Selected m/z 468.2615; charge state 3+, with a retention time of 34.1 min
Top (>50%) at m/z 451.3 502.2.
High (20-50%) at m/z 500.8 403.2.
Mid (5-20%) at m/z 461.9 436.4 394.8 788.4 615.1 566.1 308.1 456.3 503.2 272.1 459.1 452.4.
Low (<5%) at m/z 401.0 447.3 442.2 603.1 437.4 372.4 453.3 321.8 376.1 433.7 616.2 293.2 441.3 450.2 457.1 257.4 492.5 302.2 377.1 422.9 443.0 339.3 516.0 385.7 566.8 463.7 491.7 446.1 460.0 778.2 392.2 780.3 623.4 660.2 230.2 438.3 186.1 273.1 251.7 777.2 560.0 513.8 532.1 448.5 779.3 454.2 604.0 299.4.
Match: (+229.16)-GQTSGQIVMPR
Est. probability: 99%
Mass error: +1.8 ppm
Intensity explained: 67%
Cleavages seen: 6 of 10
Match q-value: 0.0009
Source protein: Inosine triphosphate pyrophosphatase (Itpa, Q9D892)
Protein positions: 134-144
Precursor neutral mass: 1401.763 Da
Stretches of unproven order: G1-S4, P10-R11
Labelled peaks: y2 272.1, y5(2+) 308.1, y6(2+) 372.4, b6(2+) 394.8, y3 403.2, b7(2+) 451.3, b8(2+) 500.8, y4 502.2, y4 isotope 503.2, b9(2+) 566.1, b4 603.1, b4 isotope 604.0, y5 or b10(2+) 615.1, b6 788.4

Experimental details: In terms of species, the sample is from Mus musculus. Enzyme: trypsin. Fragmented by CID. Fragments were measured at unit resolution, so match them within 0.5 m/z.